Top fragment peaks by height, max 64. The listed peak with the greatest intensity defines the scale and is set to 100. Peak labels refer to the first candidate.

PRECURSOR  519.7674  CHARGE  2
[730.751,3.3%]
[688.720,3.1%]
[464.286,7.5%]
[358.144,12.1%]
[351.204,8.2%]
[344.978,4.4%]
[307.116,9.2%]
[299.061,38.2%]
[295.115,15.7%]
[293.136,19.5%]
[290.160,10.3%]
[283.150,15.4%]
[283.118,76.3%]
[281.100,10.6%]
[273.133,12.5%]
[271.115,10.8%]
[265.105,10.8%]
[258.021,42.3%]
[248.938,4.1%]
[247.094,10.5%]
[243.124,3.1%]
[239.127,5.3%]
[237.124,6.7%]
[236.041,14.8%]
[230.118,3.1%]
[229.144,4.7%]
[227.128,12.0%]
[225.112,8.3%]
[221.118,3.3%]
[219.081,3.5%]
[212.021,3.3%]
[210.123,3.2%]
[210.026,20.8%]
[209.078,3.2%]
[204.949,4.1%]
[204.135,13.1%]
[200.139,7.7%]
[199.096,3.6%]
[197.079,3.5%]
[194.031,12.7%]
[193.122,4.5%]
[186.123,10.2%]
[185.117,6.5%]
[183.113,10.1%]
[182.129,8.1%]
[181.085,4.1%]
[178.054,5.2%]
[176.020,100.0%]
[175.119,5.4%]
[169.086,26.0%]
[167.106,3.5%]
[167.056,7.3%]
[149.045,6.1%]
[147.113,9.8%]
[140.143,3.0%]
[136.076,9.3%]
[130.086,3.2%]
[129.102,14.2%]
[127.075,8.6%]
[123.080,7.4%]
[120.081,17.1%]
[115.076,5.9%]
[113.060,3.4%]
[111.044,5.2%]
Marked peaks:
  147.11 y1 +K
  204.14 y2 +G
  351.20 y3 +F
  464.29 y4 +L
  129.10 y1-H2O
  130.09 y1-NH3
  186.12 y2-H2O
  210.12 b2-H2O
  358.14 b3-NH3
  200.14 a2
  120.08 imm F
Top candidate: QVM(+15.99)AELFGK [90%]
Modifications: oxidation on M3; Chemical formula: C46H75N11O14S; Theoretical neutral mass: 1037.5216 Da; Mass error: -1.3 ppm; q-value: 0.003; From protein: Pyruvate dehydrogenase E1 component subunit alpha (pdhA, Q31LU5); Position in protein: 94-102; Taxon: Synechococcus elongatus; Neutral mass: 1037.520 Da; Order not fixed by the main ion series: Q1-E5

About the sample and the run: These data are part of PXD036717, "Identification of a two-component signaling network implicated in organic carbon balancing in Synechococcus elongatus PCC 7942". The biological material was derived from Synechococcus elongatus PCC 7942 = FACHB-805. Recorded for this sample: strain: PCC 7942; material: cells; genotype: sucrose export strain (CscB-SPS); extract: streptavidin-enriched biotinylated proteins; comparison: ManS-APEX2 bait versus parent strain without fusion. Peptides were generated by digestion with trypsin. Mass spectrometer used: Q Exactive. Fragment peaks have been charge-reduced to 1+ wherever their charge could be determined.